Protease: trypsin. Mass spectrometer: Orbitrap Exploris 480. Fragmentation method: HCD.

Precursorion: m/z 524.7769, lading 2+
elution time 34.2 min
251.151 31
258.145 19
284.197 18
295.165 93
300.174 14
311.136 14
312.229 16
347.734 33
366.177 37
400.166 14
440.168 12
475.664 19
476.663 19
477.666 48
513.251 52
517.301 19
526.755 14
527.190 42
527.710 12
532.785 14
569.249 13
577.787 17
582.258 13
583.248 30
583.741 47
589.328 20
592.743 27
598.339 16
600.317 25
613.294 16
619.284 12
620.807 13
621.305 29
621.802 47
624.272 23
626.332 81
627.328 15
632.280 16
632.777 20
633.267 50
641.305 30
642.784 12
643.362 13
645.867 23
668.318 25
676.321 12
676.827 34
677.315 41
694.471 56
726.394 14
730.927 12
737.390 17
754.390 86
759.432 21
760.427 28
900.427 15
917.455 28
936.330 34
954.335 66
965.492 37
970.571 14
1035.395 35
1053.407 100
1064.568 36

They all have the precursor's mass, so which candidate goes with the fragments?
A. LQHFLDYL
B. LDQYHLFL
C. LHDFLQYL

It's C: LHDFLQYL.

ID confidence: very strong
Fragment assignments: 295.165 -> y2 | 251.151 -> b2 | 366.177 -> b3 | 513.251 -> b4 | 626.332 -> b5 | 754.390 -> b6 | 917.455 -> b7 | 900.427 -> b7-NH3 | 598.339 -> a5 | 726.394 -> a6 | 400.166 -> int HDF